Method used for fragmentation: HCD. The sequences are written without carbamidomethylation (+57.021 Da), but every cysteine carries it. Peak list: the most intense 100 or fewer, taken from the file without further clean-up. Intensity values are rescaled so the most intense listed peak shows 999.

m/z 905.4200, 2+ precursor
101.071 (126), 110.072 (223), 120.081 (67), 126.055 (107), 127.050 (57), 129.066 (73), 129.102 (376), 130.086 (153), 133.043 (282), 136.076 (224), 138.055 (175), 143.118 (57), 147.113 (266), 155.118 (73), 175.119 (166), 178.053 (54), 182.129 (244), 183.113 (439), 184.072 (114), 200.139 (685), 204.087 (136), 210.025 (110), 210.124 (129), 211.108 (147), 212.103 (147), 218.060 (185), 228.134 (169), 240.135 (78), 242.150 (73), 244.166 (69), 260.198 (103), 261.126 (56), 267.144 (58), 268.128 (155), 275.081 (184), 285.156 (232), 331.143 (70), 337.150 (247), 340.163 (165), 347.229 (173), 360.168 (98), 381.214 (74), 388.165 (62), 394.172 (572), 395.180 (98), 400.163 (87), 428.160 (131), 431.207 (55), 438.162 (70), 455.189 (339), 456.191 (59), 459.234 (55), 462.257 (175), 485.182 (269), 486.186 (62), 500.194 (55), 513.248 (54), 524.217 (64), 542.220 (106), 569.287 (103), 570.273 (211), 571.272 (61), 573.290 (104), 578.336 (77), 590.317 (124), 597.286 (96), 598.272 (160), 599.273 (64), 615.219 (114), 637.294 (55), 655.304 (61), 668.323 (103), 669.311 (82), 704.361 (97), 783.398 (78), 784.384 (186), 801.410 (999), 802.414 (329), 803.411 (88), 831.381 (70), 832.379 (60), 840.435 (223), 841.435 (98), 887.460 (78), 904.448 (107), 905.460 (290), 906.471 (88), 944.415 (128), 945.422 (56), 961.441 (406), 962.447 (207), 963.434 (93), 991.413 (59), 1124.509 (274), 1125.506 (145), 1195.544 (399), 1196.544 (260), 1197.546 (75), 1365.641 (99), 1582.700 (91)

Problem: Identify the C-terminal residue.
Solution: K, that is, lysine.

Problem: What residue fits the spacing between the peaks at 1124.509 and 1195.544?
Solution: Measured gap 71.035 versus residue mass 71.037: a match to alanine (A).

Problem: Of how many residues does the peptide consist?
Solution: Its length is 16 residues.

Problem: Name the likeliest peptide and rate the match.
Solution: QVGCGIAYCPNQDSLK
Estimated confidence: 0.99

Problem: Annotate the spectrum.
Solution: y1 +K at 147.11 | y2 +L at 260.20 | y3 +S at 347.23 | y4 +D at 462.26 | y5 +Q at 590.32 | y6 +N at 704.36 | y7 +P at 801.41 | y8 +C at 961.44 | y9 +Y at 1124.51 | y10 +A at 1195.54 | y10²⁺ at 598.27 | y12 +GI at 1365.64 | y14 +GC at 1582.70 | b2 +QV at 228.13 | b3 +G at 285.16 | y1-H2O at 129.10 | y1-NH3 at 130.09 | y5-NH3 at 573.29 | y7-H2O at 783.40 | y7-NH3 at 784.38 | y8-NH3 at 944.42 | b2-H2O at 210.12 | b2-NH3 at 211.11 | b3-H2O at 267.14 | b3-NH3 at 268.13 | b4-NH3 at 428.16 | b5-NH3 at 485.18 | b6-H2O at 597.29 | b7-H2O at 668.32 | b7-NH3 at 669.31 | b8-H2O at 831.38 | b9-H2O at 991.41 | a1 at 101.07 | a2 at 200.14 | int(PN) at 212.10 | int(GC) at 218.06 | int(GIA) at 242.15 | int(GCG) at 275.08 | int(CGI) at 331.14 | int(PNQ) at 340.16 | int(GCGI) at 388.17 | int(PNQD) at 455.19 | int(CPNQ) at 500.19 | int(PNQDS) at 542.22 | int(PNQDSL) at 655.30 | immonium C(cam) at 133.04 | immonium Y at 136.08 | int(PNQD)+i at 456.19 | b5-NH3+i at 486.19 | y7+i at 802.41 | y7+2i at 803.41 | b8-H2O+i at 832.38 | y8-NH3+i at 945.42 | y8+i at 962.45 | y9+i at 1125.51 | y10+i at 1196.54 | y10+2i at 1197.55

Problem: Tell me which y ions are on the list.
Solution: y1, y2, y3, y4, y5, y6, y7, y8, y9, y10, y12 and y14.